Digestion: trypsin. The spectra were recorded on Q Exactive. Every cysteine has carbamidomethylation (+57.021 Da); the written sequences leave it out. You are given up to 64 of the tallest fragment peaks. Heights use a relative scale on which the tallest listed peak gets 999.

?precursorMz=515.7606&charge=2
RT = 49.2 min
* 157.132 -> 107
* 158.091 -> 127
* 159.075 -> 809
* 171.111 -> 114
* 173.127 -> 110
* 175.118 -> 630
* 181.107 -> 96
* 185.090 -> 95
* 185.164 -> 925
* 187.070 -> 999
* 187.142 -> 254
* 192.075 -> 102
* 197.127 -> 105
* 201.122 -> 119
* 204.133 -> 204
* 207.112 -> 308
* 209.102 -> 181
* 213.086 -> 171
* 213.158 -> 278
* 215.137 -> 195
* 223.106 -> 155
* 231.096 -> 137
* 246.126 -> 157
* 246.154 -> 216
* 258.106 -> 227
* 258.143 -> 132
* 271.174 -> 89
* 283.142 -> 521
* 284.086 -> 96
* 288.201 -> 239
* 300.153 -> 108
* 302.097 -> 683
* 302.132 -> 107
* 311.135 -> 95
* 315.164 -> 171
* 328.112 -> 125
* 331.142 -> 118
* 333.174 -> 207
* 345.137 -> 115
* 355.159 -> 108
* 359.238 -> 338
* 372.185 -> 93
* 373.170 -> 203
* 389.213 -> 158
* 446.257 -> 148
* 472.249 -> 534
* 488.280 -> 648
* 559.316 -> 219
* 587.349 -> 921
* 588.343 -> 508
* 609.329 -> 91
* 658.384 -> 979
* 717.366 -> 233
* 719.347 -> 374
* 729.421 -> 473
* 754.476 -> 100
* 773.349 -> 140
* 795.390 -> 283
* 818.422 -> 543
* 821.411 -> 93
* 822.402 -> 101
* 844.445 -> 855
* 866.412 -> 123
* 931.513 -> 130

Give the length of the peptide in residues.
Its length is 10 residues.

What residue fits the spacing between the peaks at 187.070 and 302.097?
Gap: 115.027 | Match: aspartate (D) | Residue mass: 115.027

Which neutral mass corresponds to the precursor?
The neutral mass is 1029.507 Da, from (m/z − 1.00728) × 2.

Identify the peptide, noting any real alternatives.
GEDAAVEALR
Probability: 0.99

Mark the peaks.
175.118 = y1; 288.201 = y2; 359.238 = y3; 488.280 = y4; 587.349 = y5; 658.384 = y6; 729.421 = y7; 844.445 = y8; 187.070 = b2; 302.097 = b3; 158.091 = y1-NH3; 271.174 = y2-NH3; 284.086 = b3-H2O; 159.075 = a2; 171.111 = int. AV; 258.106 = int. DAA; 300.153 = int. AVE

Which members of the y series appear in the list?
y1, y2, y3, y4, y5, y6, y7 and y8.

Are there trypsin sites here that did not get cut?
None were missed.